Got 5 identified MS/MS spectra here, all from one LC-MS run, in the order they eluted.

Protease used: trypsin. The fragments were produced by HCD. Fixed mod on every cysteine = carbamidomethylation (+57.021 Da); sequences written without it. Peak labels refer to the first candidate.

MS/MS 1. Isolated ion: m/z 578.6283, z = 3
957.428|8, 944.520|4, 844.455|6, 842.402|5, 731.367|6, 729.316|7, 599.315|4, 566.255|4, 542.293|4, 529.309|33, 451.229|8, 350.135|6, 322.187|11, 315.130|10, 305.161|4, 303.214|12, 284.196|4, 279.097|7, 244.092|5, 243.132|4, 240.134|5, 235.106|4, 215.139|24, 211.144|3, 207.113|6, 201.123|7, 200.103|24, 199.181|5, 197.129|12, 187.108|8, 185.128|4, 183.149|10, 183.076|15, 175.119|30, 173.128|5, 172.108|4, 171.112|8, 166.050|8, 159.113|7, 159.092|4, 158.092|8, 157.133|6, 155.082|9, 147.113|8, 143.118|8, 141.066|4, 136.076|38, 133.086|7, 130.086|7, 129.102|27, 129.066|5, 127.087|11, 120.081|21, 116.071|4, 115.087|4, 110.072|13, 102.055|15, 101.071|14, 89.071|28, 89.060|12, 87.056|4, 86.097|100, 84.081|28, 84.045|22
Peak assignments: imm E-H2O 84.045, imm K-NH3 84.081, imm L/I 86.097, imm Q 101.071, a1 102.055, imm Y 136.076, y1-NH3 158.092, y1 175.119, a2 215.139, b2 243.132, y2 303.214, int. AYD 350.135, y4 529.309, y6 731.367, y7 844.455
Peptide: ELAQAYDVLSDPEKR
Certainty: high
Mods: none | Monoisotopic mass: 1732.8632 Da | Bond coverage: 6 of 14

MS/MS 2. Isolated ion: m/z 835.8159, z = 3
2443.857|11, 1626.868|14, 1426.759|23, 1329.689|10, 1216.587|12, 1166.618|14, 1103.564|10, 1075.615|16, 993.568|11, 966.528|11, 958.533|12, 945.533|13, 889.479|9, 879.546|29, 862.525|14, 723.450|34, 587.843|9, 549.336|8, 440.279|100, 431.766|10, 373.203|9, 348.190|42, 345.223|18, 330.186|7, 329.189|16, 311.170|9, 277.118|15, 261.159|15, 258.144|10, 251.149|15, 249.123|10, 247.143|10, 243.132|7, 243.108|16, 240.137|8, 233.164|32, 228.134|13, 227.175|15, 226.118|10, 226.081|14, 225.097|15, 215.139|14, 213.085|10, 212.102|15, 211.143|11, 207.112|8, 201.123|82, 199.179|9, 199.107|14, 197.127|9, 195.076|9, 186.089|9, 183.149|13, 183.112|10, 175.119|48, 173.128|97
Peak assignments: a2 173.128, y1 175.119, b2-H2O 183.112, int. II-CO 199.179, b2 201.123, int. PD 213.085, int. II 227.175, int. FI-CO 233.164, int. VF 247.143, int. FI 261.159, y3 329.189, b3-H2O 330.186, b3 348.190, y8-NH3 2+ 431.766, y8 2+ 440.279, y8-NH3 862.525, y8 879.546, b17-NH3 2+ 889.479, b18-H2O 2+ 945.533, y18 2+ 966.528, b15 1626.868
Peptide: TVFIIGATNRPDIIDPALLRPGR
Certainty: high
Mods: none | Monoisotopic mass: 2504.4227 Da | Bond coverage: 6 of 22

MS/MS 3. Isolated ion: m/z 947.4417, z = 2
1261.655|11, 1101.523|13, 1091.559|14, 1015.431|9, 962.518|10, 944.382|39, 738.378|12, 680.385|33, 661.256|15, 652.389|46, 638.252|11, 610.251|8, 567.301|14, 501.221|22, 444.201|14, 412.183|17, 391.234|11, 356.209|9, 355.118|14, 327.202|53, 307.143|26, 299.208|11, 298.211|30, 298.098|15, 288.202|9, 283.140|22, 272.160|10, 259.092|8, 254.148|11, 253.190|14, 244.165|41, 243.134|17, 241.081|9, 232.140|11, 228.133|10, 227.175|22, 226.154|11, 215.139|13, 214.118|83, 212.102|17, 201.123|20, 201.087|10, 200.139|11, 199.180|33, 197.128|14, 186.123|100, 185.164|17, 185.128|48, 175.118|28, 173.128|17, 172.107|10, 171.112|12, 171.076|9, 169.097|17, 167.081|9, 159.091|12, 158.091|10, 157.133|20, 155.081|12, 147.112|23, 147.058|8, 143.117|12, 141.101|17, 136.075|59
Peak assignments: imm Y 136.075, y1 147.112, imm W 159.091, a2 186.123, b2 214.118, a3 299.208, y2 307.143, b3 327.202, int. CGH 355.118, y3 444.201, y4 501.221, int. PWCGH 638.252, y5 661.256, y7 944.382
Peptide: NVLLEFYAPWCGHCK
Certainty: very high
Mods: only the fixed ones | Monoisotopic mass: 1892.8702 Da | Bond coverage: 8 of 14

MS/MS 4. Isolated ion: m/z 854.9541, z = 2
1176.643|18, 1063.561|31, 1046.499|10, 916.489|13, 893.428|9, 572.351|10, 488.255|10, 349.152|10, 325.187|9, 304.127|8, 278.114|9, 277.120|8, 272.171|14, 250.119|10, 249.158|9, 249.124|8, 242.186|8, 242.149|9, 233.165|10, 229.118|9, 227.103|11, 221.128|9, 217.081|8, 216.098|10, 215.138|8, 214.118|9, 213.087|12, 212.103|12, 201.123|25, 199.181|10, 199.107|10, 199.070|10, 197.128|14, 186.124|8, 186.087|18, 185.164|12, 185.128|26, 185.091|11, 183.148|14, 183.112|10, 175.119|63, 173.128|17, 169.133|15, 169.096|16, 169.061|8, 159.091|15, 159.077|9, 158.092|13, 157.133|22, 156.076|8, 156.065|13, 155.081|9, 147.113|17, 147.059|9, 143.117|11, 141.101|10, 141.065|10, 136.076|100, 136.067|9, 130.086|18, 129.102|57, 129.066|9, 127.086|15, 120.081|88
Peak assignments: imm F 120.081, imm Y 136.076, a2 157.133, y1-NH3 158.092, y1 175.119, b2 185.128, int. ANY 349.152, y5 572.351, y8 916.489, y9 1063.561, y10 1176.643
Peptide: ALANYLFNTENALVR
Certainty: high
Mods: none | Monoisotopic mass: 1707.8944 Da | Bond coverage: 6 of 14

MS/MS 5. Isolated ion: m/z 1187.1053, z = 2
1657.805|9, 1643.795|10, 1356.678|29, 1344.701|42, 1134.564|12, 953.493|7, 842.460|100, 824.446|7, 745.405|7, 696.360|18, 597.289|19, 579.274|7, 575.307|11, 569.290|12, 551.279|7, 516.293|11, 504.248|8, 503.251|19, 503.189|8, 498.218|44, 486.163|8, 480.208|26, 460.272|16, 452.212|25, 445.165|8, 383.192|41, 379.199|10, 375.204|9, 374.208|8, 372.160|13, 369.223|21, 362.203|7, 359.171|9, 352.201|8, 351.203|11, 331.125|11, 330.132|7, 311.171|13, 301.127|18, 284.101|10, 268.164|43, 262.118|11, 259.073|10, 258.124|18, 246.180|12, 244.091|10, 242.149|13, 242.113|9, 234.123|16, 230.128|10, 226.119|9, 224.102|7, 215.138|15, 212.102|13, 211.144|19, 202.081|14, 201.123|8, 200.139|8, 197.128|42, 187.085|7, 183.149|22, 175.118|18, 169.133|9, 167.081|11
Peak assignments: b2-H2O 197.128, b2 215.138, y2 246.180, b3-H2O 268.164, int. SDQ 331.125, int. TAW 359.171, int. PIY 374.208, int. PGLD 383.192, int. NSDQ 445.165, y4 460.272, int. PGLDD 498.218, int. WNSD 503.189, int. PIYE 503.251, y5 575.307, int. PGLDDV 597.289, y7 745.405, y8-H2O 824.446, y8 842.460, y9-H2O 953.493, y10 1134.564, y12 1344.701
Peptide: ITAWNSDQLPIYEPGLDDVVK
Certainty: high
Mods: none | Monoisotopic mass: 2372.1900 Da | Bond coverage: 8 of 20